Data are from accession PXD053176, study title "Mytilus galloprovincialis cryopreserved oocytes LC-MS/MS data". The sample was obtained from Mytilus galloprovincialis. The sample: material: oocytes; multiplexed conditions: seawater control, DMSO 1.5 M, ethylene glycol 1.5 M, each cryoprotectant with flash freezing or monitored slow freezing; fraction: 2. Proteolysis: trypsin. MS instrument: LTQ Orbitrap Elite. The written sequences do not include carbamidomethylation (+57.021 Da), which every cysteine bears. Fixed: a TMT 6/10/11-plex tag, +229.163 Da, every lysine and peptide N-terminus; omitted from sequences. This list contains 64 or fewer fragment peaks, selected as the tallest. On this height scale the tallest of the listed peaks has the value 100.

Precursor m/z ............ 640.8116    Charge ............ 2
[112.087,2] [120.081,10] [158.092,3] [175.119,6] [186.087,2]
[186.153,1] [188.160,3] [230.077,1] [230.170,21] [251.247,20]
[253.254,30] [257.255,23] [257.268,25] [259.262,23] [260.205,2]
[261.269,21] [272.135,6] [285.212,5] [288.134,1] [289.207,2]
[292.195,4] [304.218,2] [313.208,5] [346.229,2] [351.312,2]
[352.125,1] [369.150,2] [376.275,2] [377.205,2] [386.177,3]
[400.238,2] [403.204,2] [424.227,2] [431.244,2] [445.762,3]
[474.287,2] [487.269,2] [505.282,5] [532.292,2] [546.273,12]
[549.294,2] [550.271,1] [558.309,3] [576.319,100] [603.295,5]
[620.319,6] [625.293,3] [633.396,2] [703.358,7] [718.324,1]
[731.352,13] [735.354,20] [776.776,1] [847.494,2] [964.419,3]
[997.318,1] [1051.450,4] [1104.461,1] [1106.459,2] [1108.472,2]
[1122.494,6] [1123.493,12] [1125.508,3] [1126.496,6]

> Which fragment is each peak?
175.12 y1+ +R; 403.20 y3+ +NN; 550.27 y4+ +F; 735.35 y6+ +GQ; 964.42 y9+ +GGD; 431.24 b3+ +SGG; 546.27 b4+ +D; 603.30 b5+ +G; 731.35 b6+ +Q; 158.09 y1-NH3+; 272.14 y2-NH3+; 386.18 y3-NH3+; 718.32 y6-NH3+; 289.21 a1+; 346.23 a2+; 703.36 a6+; 112.09 Imm-R-NH3; 120.08 Imm-F; 230.17 cleaved tag

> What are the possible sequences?
1) SGGDGQFNNR: 0.99

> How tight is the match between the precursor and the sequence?
Calculated m/z 640.8127 implies an error of -1.7 ppm.

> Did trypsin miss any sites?
No missed cleavages.

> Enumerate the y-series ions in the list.
y1, y3, y4, y6 and y9.

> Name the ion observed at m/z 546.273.
Ion: b4+. m/z: 546.273. Corresponds to the first 4 residues (SGGD), charge 1+.